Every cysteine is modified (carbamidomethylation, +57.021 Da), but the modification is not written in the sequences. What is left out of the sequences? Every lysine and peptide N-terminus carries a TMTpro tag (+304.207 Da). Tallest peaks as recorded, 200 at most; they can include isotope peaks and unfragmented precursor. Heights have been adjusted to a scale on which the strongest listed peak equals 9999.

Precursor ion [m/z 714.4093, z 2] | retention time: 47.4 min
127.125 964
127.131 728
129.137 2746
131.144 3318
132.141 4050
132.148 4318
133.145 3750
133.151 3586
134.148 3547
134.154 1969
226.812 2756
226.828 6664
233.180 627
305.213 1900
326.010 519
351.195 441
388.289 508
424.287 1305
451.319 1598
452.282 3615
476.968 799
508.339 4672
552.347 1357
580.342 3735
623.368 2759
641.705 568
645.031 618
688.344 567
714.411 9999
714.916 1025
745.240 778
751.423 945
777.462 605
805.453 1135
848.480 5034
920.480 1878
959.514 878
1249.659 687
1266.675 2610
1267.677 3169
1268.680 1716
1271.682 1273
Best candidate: FQPQDGK
Confidence: 0.99
Mods: only the fixed ones; Formula: C52[13C]14H104N12[15N]4O18; Theoretical neutral mass: 1426.8066 Da; Error: -1.8 ppm; Bonds covered: 6 of 6; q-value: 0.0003; Order not fixed by the main ion series: none
Peak labels:
- 451.32: y1 +K
- 508.34: y2 +G
- 623.37: y3 +D
- 751.42: y4 +Q
- 848.48: y5 +P
- 452.28: b1 +F
- 580.34: b2 +Q
- 805.45: b4 +PQ
- 920.48: b5 +D
- 959.51: y6-NH3
- 424.29: a1
- 552.35: a2
- 777.46: a4
- 714.41: precursor++
- 305.21: whole tag
- 127.13: reporter ion
- 127.13: reporter ion
- 129.14: reporter ion
- 131.14: reporter ion
- 132.14: reporter ion
- 132.15: reporter ion
- 133.15: reporter ion
- 133.15: reporter ion
- 134.15: reporter ion
- 134.15: reporter ion
- 714.92: precursor++ M+1

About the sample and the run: The digestion used trypsin. Source instrument: Orbitrap Fusion Lumos.